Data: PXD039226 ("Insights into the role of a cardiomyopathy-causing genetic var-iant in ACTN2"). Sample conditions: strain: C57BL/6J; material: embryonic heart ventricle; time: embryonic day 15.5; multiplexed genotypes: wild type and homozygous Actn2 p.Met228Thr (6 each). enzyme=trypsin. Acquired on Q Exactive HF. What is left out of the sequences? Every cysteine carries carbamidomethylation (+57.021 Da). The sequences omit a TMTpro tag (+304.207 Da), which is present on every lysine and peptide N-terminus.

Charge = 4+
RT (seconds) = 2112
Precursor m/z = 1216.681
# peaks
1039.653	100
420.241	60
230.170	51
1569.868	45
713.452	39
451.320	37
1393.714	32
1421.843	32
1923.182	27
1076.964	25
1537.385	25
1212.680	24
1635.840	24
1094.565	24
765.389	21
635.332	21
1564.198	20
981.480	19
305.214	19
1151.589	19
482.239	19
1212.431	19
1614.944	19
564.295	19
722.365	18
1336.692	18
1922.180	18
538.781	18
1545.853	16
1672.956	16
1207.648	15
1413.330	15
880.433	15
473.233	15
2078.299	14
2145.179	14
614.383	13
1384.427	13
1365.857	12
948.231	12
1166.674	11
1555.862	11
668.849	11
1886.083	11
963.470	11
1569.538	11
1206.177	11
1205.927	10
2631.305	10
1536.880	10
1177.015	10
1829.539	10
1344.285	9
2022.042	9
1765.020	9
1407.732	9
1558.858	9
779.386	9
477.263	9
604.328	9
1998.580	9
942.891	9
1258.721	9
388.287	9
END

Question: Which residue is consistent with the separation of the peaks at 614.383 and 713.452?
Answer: Gap: 99.069 | Match: valine (V) | Residue mass: 99.068

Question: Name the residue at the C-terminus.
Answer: The residue is lysine (K).

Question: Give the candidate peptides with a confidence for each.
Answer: DGSASGTTLLEALDCILPPTRPTDKPLRLPLQDVYK
Match probability: 0.98

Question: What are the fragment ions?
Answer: 451.32 is y1, 614.38 is y2, 713.45 is y3, 1166.67 is y7, 2078.30 is y12, 1039.65 is y12^2, 1421.84 is y19^2, 948.23 is y19^3, 1614.94 is y22^2, 1076.96 is y22^3, 420.24 is b1, 477.26 is b2, 564.30 is b3, 635.33 is b4, 722.37 is b5, 779.39 is b6, 880.43 is b7, 981.48 is b8, 1094.57 is b9, 1207.65 is b10, 1336.69 is b11, 1407.73 is b12, 1635.84 is b14, 2022.04 is b17, 1393.71 is b24^2, 1384.43 is b33^3, 1413.33 is y19-17^2, 963.47 is b8-18, 1212.43 is precursor-17^4, 305.21 is whole tag, 1212.68 is precursor-17^4 isotope

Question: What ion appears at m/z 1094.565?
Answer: You are looking at b9 at m/z 1094.565, which corresponds to the first 9 residues (DGSASGTTL), charge 1+.

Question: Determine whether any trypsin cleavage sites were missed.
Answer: 1; cleavage was missed after R28.